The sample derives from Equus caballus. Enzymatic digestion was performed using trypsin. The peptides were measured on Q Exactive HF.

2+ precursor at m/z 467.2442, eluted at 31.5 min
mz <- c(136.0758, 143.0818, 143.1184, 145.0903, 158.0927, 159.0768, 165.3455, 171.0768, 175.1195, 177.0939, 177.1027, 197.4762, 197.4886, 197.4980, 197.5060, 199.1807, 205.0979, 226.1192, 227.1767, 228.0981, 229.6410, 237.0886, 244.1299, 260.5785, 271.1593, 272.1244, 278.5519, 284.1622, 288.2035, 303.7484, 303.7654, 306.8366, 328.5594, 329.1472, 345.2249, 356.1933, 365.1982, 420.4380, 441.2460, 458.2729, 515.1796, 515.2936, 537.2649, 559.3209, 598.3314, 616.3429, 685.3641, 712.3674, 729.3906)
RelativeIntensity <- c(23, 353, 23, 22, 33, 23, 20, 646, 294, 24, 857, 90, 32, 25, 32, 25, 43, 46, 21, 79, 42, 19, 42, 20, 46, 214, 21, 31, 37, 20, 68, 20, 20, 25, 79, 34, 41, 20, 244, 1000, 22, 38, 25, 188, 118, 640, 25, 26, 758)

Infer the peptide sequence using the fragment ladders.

The precursor has m/z 467.2442 and charge 2+, which gives a neutral mass of 932.474 Da.

y-ion ladder, read starting at the C-terminus, from H2O plus a proton (19.018):
y1 175.1195: +156.1017 = R
y2 288.2035: +113.0840 = L/I
y3 345.2249: +57.0214 = G
y4 458.2729: +113.0480 = P(+15.99)
y5 559.3209: +101.0480 = T
y6 616.3429: +57.0220 = G
y7 729.3906: +113.0477 = P(+15.99)
Delta (MH+ - last y): 204.09 = tentatively F + G, order unknown

Reading, N- to C-terminus: {204.09}P[Oxidation]GTP[Oxidation]GLR (unresolved stretches are given as masses). L stands for leucine or isoleucine, which have the same mass.

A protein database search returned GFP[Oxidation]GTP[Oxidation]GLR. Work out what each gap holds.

204.09 = GF (calculated 204.090)
Calculated mass 932.472 Da; observed 932.474 Da.

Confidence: probable
Ion assignments: 458.2729 is y4; 177.1027 is a2; 729.3906 is y7; 171.0768 is int(P[Oxidation]G); 616.3429 is y6; 143.0818 is int(P[Oxidation]G-CO); 175.1195 is y1; 441.2460 is y4-NH3; 272.1244 is int(P[Oxidation]GT); 559.3209 is y5; 598.3314 is y6-H2O; 345.2249 is y3; 271.1593 is y5-H2O²⁺; 205.0979 is b2; 229.6410 is y4²⁺; 365.1982 is y7²⁺; 288.2035 is y2; 356.1933 is y7-H2O²⁺; 158.0927 is y1-NH3; 284.1622 is int(P[Oxidation]GL); 712.3674 is y7-NH3; 329.1472 is int(GTP[Oxidation]G); 159.0768 is int(GT)